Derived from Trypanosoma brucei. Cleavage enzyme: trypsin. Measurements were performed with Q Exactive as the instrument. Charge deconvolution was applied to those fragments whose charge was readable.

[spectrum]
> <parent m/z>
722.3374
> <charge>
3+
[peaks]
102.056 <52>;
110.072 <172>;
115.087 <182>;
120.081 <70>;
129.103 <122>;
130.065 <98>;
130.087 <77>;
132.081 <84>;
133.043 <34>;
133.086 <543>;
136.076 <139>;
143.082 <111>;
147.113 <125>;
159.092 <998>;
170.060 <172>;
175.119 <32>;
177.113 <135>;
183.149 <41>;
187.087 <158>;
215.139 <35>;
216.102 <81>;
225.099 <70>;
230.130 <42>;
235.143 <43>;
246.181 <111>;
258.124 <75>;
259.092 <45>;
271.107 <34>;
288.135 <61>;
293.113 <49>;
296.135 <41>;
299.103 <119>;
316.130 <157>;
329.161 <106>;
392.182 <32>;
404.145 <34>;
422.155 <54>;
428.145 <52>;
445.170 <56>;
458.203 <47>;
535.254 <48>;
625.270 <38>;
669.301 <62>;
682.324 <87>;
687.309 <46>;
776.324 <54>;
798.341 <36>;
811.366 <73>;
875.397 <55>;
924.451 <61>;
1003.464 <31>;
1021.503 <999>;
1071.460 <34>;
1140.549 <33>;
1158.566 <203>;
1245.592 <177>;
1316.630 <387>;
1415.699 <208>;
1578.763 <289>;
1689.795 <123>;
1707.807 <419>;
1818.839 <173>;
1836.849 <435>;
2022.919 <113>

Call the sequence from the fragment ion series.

Since the precursor at m/z 722.3374 has charge 3+, its neutral mass is 2163.990 Da.

Start at 19.018 (water plus a proton) and follow the y series from the C-terminus:
y1 147.113: +128.095 = K
y2 246.181: +99.068 = V
y4 535.254: +289.073 = a gap, perhaps C(+57.02) + E
y5 682.324: +147.070 = F
y6 811.366: +129.042 = E
y7 924.451: +113.085 = L/I
y8 1021.503: +97.052 = P
y9 1158.566: +137.063 = H
y10 1245.592: +87.026 = S
y11 1316.630: +71.038 = A
y12 1415.699: +99.069 = V
y13 1578.763: +163.064 = Y
y14 1707.807: +129.044 = E
y15 1836.849: +129.042 = E
y16 2022.919: +186.070 = W
Subtracting the last y ion from MH+: 142.08 = possibly A + A

Start at 1.007 (a proton) and follow the b series from the N-terminus:
b2 143.082: +142.075 = possibly A + A
b3 329.161: +186.079 = W
b4 458.203: +129.042 = E

Sequence with mass gaps: [142.075]WEEYVASHPLEF[289.073]VK. I and L are not distinguished.

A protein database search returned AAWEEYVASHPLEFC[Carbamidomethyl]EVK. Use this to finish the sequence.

AA weighs 142.074, for the gap of 142.075.
C[Carbamidomethyl]E weighs 289.073, for the gap of 289.073.
Its calculated mass is 2163.994 Da, and the precursor gives 2163.990.

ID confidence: high
Fragment assignments: {"147.113": "y1", "246.181": "y2", "535.254": "y4", "682.324": "y5", "811.366": "y6", "924.451": "y7", "1021.503": "y8", "1158.566": "y9", "1245.592": "y10", "1316.630": "y11", "1415.699": "y12", "1578.763": "y13", "1707.807": "y14", "1836.849": "y15", "2022.919": "y16", "143.082": "b2", "329.161": "b3", "458.203": "b4", "129.103": "y1-H2O", "130.087": "y1-NH3", "1140.549": "y9-H2O", "1689.795": "y14-H2O", "1818.839": "y15-H2O", "115.087": "a2", "225.099": "SH internal", "230.130": "AW-CO internal", "258.124": "AW internal", "259.092": "EE internal", "288.135": "WE-CO internal", "293.113": "EY internal", "296.135": "ASH internal", "316.130": "WE internal", "392.182": "EYV internal", "404.145": "EEY-H2O internal", "422.155": "EEY internal", "445.170": "WEE internal", "776.324": "PLEFC[Carbamidomethyl]E internal", "102.056": "immonium E", "110.072": "immonium H", "120.081": "immonium F", "133.043": "immonium C(cam)", "136.076": "immonium Y", "159.092": "immonium W"}